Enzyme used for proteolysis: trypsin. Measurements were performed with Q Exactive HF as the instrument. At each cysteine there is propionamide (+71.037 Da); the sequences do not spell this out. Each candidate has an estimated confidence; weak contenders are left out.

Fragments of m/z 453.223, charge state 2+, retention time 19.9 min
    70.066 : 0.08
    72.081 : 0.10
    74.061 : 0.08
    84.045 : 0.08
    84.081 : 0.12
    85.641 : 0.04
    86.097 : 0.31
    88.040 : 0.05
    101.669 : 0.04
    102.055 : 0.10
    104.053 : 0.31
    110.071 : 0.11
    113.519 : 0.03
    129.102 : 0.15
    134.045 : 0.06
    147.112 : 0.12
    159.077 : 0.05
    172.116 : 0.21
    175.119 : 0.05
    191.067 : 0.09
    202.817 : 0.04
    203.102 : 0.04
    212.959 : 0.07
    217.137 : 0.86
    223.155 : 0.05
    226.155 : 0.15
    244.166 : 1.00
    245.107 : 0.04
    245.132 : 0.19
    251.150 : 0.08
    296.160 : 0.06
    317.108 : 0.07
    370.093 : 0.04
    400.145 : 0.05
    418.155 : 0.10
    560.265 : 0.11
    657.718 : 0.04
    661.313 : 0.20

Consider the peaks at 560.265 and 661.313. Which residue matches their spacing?
The gap equals 101.048 and corresponds to threonine (T), which has a residue mass of 101.048.

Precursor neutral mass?
904.431 Da, i.e. (m/z − 1.00728) × 2.

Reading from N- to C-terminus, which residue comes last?
Lysine, written K.

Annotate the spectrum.
y1+ +K	147.112
y2+ +P	244.166
y6+	560.265
y7+ +T	661.313
b2+ +ML	245.132
y1-H2O+	129.102
y2-H2O+	226.155
a2+	217.137
TG internal	159.077
GSGD internal	317.108
imm P	70.066
imm T	74.061
imm K-NH3	84.081
imm L/I	86.097
imm D	88.040
imm M	104.053

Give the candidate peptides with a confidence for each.
MLTGSGDPK (prob. 0.95)

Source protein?
Cytochrome b-c1 complex subunit 6, mitochondrial (UQCRH, P00126), residues 9 to 17; it is shared, with other genes numbering 1.

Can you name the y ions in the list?
y1, y2, y6 and y7.

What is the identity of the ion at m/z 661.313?
m/z 661.313 is assigned as y7+, that is, the last 7 residues (TGSGDPK), charge 1+.